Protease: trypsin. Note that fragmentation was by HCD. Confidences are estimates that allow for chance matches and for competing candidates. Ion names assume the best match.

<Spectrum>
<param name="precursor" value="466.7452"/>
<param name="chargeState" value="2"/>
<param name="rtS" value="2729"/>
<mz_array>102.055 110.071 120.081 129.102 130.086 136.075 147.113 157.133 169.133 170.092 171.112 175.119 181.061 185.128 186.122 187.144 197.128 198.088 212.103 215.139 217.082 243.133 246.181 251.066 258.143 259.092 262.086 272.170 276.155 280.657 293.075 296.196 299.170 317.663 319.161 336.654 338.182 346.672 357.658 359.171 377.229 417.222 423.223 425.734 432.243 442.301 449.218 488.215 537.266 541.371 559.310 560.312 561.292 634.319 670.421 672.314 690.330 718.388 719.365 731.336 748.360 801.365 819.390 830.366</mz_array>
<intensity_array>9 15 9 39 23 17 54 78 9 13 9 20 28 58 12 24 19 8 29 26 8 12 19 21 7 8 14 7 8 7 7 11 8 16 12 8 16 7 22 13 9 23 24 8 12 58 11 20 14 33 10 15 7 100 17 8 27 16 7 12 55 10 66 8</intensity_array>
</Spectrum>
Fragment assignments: 147.113: y1 | 276.155: y2 | 423.223: y3 | 537.266: y4 | 634.319: y5 | 317.663: y5++ | 748.360: y6 | 185.128: b2 | 299.170: b3 | 129.102: y1-H2O | 130.086: y1-NH3 | 258.143: y2-H2O | 731.336: y6-NH3 | 157.133: a2 | 212.103: NP internal | 359.171: PNF internal | 488.215: PNFE internal | 102.055: immonium E | 120.081: immonium F
Match: LANPNFEK [99%]
Theoretical neutral mass: 931.4763 Da | Error: -0.5 ppm | Bond coverage: 6 of 7 | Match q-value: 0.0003 | Neutral mass: 931.476 Da | Stretches of unproven order: L1-A2